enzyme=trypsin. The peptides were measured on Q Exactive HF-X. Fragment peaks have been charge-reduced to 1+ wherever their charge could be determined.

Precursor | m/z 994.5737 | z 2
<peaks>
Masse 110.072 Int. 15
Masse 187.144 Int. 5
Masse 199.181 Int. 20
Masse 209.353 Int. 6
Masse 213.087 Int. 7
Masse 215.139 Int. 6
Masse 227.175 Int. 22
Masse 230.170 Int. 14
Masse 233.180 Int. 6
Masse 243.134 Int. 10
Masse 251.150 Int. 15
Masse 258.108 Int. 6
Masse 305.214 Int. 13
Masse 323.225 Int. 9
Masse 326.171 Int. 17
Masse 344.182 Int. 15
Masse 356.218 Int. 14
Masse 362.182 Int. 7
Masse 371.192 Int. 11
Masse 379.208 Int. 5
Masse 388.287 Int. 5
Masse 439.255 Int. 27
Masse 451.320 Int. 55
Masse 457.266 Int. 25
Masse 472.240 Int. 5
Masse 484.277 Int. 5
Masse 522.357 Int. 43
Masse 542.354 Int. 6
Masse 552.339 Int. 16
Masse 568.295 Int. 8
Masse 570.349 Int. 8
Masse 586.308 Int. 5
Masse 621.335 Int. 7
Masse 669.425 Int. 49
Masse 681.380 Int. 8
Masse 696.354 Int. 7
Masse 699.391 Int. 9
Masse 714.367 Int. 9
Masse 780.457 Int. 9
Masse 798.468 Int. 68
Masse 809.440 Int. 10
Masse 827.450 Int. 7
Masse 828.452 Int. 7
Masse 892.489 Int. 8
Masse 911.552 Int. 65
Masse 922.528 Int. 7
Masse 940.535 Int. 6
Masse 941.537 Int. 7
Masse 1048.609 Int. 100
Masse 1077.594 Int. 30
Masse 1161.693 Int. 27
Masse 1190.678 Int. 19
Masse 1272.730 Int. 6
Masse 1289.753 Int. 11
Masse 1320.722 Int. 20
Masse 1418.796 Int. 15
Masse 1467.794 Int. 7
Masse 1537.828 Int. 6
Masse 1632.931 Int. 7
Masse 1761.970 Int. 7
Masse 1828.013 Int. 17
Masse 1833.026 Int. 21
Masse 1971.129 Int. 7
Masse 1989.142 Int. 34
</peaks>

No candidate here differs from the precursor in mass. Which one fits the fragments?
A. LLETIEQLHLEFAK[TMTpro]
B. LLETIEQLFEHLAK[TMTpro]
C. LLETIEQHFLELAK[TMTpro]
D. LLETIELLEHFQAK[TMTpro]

LLETIEQLHLEFAK[TMTpro] (A). Series b and y, matched ions: 21 for A, 16 for B, 14 for C and 12 for D.

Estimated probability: 0.99
What each peak is: immonium H (110.072); internal-TI-CO (187.144); a(2)+ (199.181); internal-TI (215.139); b(2)+ (227.175); internal-LE (243.134); internal-LH (251.150); internal-EQ (258.108); tag ion (305.214); internal-LET-H2O (326.171); internal-LET (344.182); b(3)+ (356.218); internal-IEQ (371.192); internal-QLH (379.208); b(4)-H2O+ (439.255); y(1)+ (451.320); b(4)+ (457.266); internal-TIEQ (472.240); internal-IEQL (484.277); y(2)+ (522.357); a(5)+ (542.354); b(5)-H2O+ (552.339); b(5)+ (570.349); y(3)+ (669.425); b(6)-H2O+ (681.380); b(6)+ (699.391); y(4)-H2O+ (780.457); y(4)+ (798.468); b(7)-H2O+ (809.440); b(7)+ (827.450); b(7)+ isotope (828.452); y(5)+ (911.552); b(8)-H2O+ (922.528); b(8)+ (940.535); y(6)+ (1048.609); b(9)+ (1077.594); y(7)+ (1161.693); b(10)+ (1190.678); y(8)-NH3+ (1272.730); y(8)+ (1289.753); y(9)+ (1418.796); b(13)+ (1537.828); y(11)+ (1632.931); y(12)+ (1761.970)